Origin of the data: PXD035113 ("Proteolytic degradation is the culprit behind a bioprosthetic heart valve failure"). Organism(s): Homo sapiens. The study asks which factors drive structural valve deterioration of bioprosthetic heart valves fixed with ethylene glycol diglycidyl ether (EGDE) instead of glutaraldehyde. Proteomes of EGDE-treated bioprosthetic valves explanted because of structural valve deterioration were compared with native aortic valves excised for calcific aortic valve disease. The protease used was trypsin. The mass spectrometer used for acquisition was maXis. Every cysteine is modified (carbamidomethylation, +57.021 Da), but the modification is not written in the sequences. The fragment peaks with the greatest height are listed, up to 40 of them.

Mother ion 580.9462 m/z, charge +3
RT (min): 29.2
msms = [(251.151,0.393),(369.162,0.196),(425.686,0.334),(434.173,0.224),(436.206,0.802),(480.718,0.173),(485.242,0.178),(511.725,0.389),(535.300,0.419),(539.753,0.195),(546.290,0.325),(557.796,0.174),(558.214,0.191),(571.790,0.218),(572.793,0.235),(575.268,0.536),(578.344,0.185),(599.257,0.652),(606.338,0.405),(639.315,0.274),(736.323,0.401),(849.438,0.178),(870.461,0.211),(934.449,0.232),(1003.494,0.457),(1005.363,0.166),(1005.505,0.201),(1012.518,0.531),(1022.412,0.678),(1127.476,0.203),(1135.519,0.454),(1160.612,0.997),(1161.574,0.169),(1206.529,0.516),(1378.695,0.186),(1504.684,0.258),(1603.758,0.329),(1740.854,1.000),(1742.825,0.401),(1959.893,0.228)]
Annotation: 1022.412 -> y9 | 599.257 -> y4 | 575.268 -> parent-NH3³⁺ | 1206.529 -> y11 | 535.300 -> b5 | 606.338 -> b6 | 736.323 -> y5 | 251.151 -> b2 | 425.686 -> y7²⁺ | 1603.758 -> y15 | 571.790 -> b12²⁺ | 1005.505 -> b11 | 578.344 -> a6
Call: HLNAVALGDGGHYTCR
How sure: very strong, 99%
Precursor error: +0.3 ppm
Intensity explained: 37%
Bonds covered: 8 of 15
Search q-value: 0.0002
Protein: Alpha-1B-glycoprotein (A1BG, P04217)
Location: 265-280
Organism: Homo sapiens
Cleavage: one end was not made by the enzyme
Residues whose order the peaks leave open: N3-V5, G8-D9, Y13-R16